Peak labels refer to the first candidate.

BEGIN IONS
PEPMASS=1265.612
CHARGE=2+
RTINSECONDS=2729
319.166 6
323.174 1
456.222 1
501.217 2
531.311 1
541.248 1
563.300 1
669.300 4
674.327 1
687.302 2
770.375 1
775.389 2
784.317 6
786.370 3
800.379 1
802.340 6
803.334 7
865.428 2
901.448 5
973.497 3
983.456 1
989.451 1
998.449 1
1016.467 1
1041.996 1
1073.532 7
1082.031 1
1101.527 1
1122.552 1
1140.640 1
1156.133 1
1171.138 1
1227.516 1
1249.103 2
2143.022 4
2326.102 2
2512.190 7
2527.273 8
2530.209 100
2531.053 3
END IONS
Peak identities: 319.166 [y3] | 531.311 [y5] | 669.300 [b6-H2O] | 687.302 [b6] | 784.317 [b7-H2O] | 802.340 [b7] | 973.497 [y9] | 998.449 [b9] | 1227.516 [b11-NH3] | 2530.209 [precursor]
Leading candidate: EASVNWDPVDMTVLANEQVIDGK
P(correct): 90%
Mods: none | Theoretical neutral mass: 2529.2057 Da | Intensity explained: 64% | Bond coverage: 6 of 22 | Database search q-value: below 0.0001 | Source protein: Leucine--tRNA ligase (leuS, B8GW27) | Observed mass: 2529.209 Da | Order not shown by the fragments: E1-W6, P8-V9, D10-L14, A15-Q18, V19-I20, D21-K23

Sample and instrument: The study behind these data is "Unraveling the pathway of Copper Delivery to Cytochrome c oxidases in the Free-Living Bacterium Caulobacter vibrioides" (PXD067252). Material from Caulobacter vibrioides NA1000 was analysed. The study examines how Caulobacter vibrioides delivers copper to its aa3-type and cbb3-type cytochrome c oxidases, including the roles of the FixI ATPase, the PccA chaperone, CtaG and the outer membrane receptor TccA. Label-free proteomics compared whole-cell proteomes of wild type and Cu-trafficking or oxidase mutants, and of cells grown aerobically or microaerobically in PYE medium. Sample conditions: strain: NA1000; material: whole cells. Digestion was done with trypsin. These spectra were measured on timsTOF Pro.